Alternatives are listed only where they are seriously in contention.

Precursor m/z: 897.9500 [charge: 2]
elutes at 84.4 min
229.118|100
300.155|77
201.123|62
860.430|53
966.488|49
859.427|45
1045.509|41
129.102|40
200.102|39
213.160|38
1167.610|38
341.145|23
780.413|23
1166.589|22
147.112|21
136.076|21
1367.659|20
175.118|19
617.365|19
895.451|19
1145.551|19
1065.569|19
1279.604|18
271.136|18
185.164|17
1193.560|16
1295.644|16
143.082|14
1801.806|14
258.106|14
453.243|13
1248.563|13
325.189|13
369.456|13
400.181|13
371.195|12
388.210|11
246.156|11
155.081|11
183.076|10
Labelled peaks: [(147.112, "y1 +K"), (617.365, "y5"), (780.413, "y6 +Y"), (895.451, "y7 +D"), (966.488, "y8 +A"), (1065.569, "y9 +V"), (1166.589, "y10 +T"), (1295.644, "y11 +E"), (229.118, "b2 +VE"), (300.155, "b3 +A"), (371.195, "b4 +A"), (129.102, "y1-H2O"), (201.123, "a2"), (143.082, "internal AA"), (200.102, "internal AQ"), (258.106, "internal QE"), (400.181, "internal EAAQ"), (136.076, "Imm-Y")]
Hits:
1. VEAAQETVADYQQTIK selected as M+1 0.90
Chemical formula: C77H124N20O29
Monoisotopic mass: 1792.8843 Da
Matched intensity: 55%
Taxon: Homo sapiens
Measured neutral mass: 1793.885 Da (M+1 peak)

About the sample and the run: Source organism: Homo sapiens. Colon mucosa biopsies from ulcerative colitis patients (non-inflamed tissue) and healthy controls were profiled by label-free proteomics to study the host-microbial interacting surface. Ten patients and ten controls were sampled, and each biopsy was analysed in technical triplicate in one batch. Recorded for this sample: material: colon mucosa biopsy (sigmoid); clinical group: ulcerative colitis (non-inflamed tissue); method: nanoLC C18, Q Exactive Plus, positive DDA, label-free. The digesting enzyme was trypsin. The data were collected using HCD fragmentation.